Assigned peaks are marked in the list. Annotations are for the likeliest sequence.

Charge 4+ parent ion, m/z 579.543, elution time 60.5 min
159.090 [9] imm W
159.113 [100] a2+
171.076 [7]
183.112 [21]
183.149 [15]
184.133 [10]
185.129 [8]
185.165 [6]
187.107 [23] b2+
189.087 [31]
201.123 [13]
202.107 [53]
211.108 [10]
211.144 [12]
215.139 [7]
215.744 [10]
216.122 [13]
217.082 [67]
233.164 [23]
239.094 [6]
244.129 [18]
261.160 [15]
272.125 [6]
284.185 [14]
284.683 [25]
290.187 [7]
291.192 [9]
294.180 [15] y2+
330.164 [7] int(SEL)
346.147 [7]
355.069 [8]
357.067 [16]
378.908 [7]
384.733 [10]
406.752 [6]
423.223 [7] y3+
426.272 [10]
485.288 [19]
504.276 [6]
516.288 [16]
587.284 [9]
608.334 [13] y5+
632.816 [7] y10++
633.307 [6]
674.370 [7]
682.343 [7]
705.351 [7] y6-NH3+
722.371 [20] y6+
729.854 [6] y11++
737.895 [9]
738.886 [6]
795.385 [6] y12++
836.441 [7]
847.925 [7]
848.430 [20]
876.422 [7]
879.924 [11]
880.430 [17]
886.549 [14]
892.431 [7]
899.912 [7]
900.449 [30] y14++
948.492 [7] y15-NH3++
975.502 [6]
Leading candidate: SVSELPIMH[Carbamidomethyl]QDWLNGKEFK - about even, 55%; SVSELPIMHQD[Carbamidomethyl]WLNGKEFK - less likely, 15%; SVSELPIM[Carbamidomethyl]HQDWLNGKEFK - less likely, 5%
Neutral mass: 2314.143 Da

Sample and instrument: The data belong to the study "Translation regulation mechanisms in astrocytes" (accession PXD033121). Source organism: Mus musculus. Protease: trypsin. Acquisition details: instrument Q Exactive HF, fragmentation HCD.